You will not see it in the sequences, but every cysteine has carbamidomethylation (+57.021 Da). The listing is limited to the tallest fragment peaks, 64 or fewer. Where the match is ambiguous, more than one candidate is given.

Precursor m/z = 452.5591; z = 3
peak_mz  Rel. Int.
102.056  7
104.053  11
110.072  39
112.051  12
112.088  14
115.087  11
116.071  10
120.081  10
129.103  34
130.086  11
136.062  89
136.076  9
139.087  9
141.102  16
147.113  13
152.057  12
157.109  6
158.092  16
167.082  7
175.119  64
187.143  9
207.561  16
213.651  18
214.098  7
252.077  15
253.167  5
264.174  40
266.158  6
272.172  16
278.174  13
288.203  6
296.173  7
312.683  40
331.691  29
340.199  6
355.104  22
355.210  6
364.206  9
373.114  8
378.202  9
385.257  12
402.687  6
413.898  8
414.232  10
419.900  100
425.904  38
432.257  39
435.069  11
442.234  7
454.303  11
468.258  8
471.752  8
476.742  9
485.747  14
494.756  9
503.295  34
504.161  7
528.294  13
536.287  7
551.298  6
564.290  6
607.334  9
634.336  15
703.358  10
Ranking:
  IRRES(+79.97)MAGSLR (99%)
PTMs: phosphorylation on S5
Formula: C51H95N20O19PS
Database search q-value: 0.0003
From protein: C2H2 transcription factor (NCU02621, Q7SFZ9)
Species: Neurospora crassa
Precursor neutral mass: 1354.655 Da
Order not shown by the fragments: I1-R3, G8-S9
Peak labels:
y1	175.119
y2	288.203
y4	432.257
y5	503.295
y6	634.336
b3^2	213.651
b4^2	278.174
y1-H2O	157.109
y1-NH3	158.092
y7-H3PO4	703.358
y9-H3PO4^2	494.756
b2-NH3	253.167
b5-H3PO4^2	312.683
b6-H3PO4^2	378.202
b8-H3PO4^2	442.234
b9-H3PO4^2	485.747
p-H3PO4^3	419.900
imm. E	102.056
imm. M	104.053
imm. R-NH3	112.088

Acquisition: The analysed material came from Neurospora crassa. Sample details: strain: FGSC 2489; genotype: wild type; medium: Vogel's salts, pre-grown on 2% sucrose; treatment: D-xylose; dose: 2 mM; time: 2 minute; extract: IMAC phosphopeptide enrichment. The proteins had been digested by trypsin. The measurements were made on Q Exactive.